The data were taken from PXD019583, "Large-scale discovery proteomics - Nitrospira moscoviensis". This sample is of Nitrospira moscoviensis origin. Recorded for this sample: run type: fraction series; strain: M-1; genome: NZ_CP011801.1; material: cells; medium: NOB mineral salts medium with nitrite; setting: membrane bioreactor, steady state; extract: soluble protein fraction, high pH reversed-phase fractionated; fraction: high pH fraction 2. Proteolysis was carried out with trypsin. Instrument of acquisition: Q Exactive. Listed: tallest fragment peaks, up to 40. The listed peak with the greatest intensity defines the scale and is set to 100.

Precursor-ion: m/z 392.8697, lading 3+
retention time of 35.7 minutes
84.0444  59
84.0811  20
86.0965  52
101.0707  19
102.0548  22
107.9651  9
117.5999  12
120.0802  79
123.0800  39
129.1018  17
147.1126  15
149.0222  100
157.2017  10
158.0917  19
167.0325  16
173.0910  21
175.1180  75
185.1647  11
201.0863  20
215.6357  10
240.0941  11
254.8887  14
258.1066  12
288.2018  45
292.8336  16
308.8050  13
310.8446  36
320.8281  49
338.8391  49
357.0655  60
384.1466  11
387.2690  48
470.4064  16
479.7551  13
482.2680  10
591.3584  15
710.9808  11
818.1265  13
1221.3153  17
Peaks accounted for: y1 (175.1180), y2 (288.2018), y3 (387.2690), y5 (591.3584), b2 (201.0863), y1-NH3 (158.0917), y8-H2O++ (479.7551), a2 (173.0910), E-H2O immonium (84.0444), L/I immonium (86.0965), Q immonium (101.0707), E immonium (102.0548), F immonium (120.0802)
Best hit: AEQEQGFVIR
Certainty: very high
Theoretical neutral mass: 1175.5935 Da
Error: -5.3 ppm
Intensity explained: 45%
Bond coverage: 5 of 9
Source protein: DUF1844 domain-containing protein (NITMOv2_1111, A0A0K2GAC3)
Observed mass: 1175.587 Da